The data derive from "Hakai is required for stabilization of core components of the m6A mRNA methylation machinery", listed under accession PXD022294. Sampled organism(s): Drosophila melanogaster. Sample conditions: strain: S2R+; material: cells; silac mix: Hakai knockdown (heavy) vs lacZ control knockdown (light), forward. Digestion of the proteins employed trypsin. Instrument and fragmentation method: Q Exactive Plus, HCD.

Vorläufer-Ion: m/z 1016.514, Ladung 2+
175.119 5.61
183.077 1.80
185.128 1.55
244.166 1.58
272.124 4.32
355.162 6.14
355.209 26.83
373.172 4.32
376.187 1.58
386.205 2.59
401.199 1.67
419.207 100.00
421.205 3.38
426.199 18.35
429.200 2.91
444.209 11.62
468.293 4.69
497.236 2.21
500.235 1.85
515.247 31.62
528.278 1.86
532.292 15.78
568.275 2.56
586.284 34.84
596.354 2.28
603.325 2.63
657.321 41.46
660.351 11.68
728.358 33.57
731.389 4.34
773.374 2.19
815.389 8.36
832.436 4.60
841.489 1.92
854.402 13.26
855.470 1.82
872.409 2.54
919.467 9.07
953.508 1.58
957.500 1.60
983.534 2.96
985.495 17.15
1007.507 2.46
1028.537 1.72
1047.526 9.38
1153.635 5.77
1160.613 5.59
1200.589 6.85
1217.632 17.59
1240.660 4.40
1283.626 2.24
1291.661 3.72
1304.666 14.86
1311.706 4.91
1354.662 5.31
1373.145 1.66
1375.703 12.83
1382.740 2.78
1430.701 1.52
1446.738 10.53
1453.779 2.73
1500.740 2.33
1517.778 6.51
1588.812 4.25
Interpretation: [Acetyl]-SAATAAAAASGIQSTAGAIPM[Oxidation]R
Reliability: almost certain, 99%
PTMs: acetylation on the N-terminus and oxidation on M21; Monoisotopic mass: 2031.0055 Da; Share of listed intensity explained: 95%; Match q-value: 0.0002; Source protein: Microfibrillar-associated protein 1 (Mfap1, Q9W062); Organism: Drosophila melanogaster
Assigned peaks:
419.21  y3
657.32  b8
586.28  b7
728.36  b9
515.25  b6
355.21  y3-CH4SO
426.20  b5-H2O
1217.63  y12
985.50  b12
532.29  y4
1304.67  y13
854.40  b11-H2O
1375.70  y14
660.35  y6
444.21  b5
1446.74  y15
1047.53  y10
919.47  y9
815.39  b10
1200.59  b14
1517.78  y16
355.16  b4-H2O
1153.64  y12-CH4SO
175.12  y1
1160.61  y11
1354.66  b16-H2O
1311.71  y14-CH4SO
468.29  y4-CH4SO
832.44  y8
1240.66  y13-CH4SO
731.39  y7
272.12  b3
373.17  b4
1588.81  y17
983.53  y10-CH4SO
1382.74  y15-CH4SO
1453.78  y16-CH4SO
603.33  y5
386.21  int(SGIQ)
568.28  b7-H2O
872.41  b11
1007.51  prec-H2O 2+
1500.74  b18
596.35  y6-CH4SO
1283.63  b15-H2O
497.24  b6-H2O
855.47  y9-CH4SO
183.08  b2-H2O
401.20  y3-H2O
957.50  a12
185.13  int(AI)